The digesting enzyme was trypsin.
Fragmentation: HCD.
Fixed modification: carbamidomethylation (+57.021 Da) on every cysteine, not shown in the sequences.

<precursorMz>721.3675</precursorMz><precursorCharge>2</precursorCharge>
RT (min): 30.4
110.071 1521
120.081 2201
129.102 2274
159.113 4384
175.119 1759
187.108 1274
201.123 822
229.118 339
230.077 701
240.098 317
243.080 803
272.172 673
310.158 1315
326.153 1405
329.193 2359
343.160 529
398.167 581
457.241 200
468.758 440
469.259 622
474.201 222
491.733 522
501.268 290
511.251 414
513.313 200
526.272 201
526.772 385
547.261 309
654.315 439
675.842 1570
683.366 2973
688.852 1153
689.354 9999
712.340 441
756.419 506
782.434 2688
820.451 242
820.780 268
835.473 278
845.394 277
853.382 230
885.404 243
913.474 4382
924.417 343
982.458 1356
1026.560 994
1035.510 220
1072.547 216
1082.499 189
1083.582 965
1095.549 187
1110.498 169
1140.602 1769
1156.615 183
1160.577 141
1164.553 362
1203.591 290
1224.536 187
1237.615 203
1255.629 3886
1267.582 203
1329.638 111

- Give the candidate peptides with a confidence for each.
  SVDGGLMVK[Biotin]GPR, 90%

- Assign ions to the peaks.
  a2 = 159.113; y1 = 175.119; b2 = 187.108; internal DGG = 230.077; y2 = 272.172; y3 = 329.193; internal DGGL = 343.160; b5-H2O = 398.167; y6²⁺ = 457.241; b6-H2O = 511.251; y4 = 683.366; y5 = 782.434; y6 = 913.474; y7 = 1026.560; y8 = 1083.582; y9 = 1140.602; y10-H2O = 1237.615; y10 = 1255.629

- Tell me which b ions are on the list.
  b2.

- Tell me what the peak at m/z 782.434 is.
  The signal at m/z 782.434 corresponds to y5, namely the last 5 residues (VKGPR), charge 1+.

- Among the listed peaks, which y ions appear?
  y1, y2, y3, y4, y5, y6, y7, y8, y9 and y10.